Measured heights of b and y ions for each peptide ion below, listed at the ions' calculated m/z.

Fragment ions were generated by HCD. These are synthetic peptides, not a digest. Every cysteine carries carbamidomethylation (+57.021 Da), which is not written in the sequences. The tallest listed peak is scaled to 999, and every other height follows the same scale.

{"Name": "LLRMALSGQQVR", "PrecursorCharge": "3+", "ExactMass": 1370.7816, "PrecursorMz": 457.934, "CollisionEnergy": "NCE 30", "mz": [175.12, 227.18, 265.66, 274.19, 293.18, 383.28, 393.24, 402.25, 421.75, 514.32, 530.30, 573.31, 585.35, 587.33, 629.86, 674.36, 698.44, 785.47, 787.44, 842.49], "intensity": [360, 20, 20, 170, 80, 120, 60, 549, 20, 90, 310, 190, 999, 839, 200, 879, 470, 130, 80, 90], "ann": ["y1+", "b2+", "y4++", "y2+", "b5++", "b3+", "b7++", "y3+", "b8++", "b4+", "y4+", "y10++", "b5+", "y5+", "y11++", "y6+", "b6+", "b7+", "y7+", "b8+"]}

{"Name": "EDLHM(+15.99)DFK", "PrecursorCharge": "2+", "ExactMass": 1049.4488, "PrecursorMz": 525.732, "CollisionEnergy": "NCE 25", "mz": [147.11, 245.08, 294.18, 347.15, 403.70, 409.21, 461.21, 495.22, 556.24, 642.26, 693.30, 757.28, 806.39, 904.35], "intensity": [130, 130, 999, 90, 370, 30, 70, 80, 150, 20, 290, 539, 90, 80], "ann": ["y1+", "b2+", "y2+", "y5++", "y6++", "y3+", "y7++", "b4+", "y4+", "b5+", "y5+", "b6+", "y6+", "b7+"]}

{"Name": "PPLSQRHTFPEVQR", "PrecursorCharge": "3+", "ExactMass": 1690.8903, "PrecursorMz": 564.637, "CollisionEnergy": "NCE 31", "mz": [175.12, 195.11, 314.67, 402.25, 408.73, 459.25, 531.29, 532.79, 585.31, 628.34, 645.83, 649.34, 692.86, 695.37, 749.40, 759.40, 775.41, 797.93, 876.46, 1013.52], "intensity": [70, 20, 40, 30, 10, 20, 20, 70, 60, 190, 40, 40, 210, 30, 270, 30, 40, 999, 20, 30], "ann": ["y1+", "b2+", "y5++", "y3+", "b7++", "b8++", "y4+", "b9++", "y9++", "y5+", "b11++", "y10++", "y11++", "b12++", "y12++", "b13++", "y6+", "y13++", "y7+", "y8+"]}

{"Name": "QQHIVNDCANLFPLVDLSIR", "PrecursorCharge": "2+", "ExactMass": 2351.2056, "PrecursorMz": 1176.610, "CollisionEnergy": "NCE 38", "mz": [175.12, 257.12, 288.20, 375.24, 394.18, 488.32, 507.27, 603.35, 606.34, 702.41, 815.50, 912.55, 1059.62, 1172.70, 1286.75, 1357.78, 1517.81, 1746.88], "intensity": [303, 121, 71, 101, 838, 999, 161, 182, 61, 81, 30, 504, 151, 91, 81, 61, 81, 30], "ann": ["y1+", "b2+", "y2+", "y3+", "b3+", "y4+", "b4+", "y5+", "b5+", "y6+", "y7+", "y8+", "y9+", "y10+", "y11+", "y12+", "y13+", "y15+"]}

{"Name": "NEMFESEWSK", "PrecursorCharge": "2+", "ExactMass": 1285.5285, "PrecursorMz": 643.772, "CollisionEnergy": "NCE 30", "mz": [147.11, 234.14, 244.09, 375.13, 420.22, 456.71, 549.27, 636.30, 765.34, 912.41, 1043.45, 1172.49], "intensity": [100, 150, 899, 360, 250, 30, 100, 420, 500, 999, 869, 40], "ann": ["y1+", "y2+", "b2+", "b3+", "y3+", "y7++", "y4+", "y5+", "y6+", "y7+", "y8+", "y9+"]}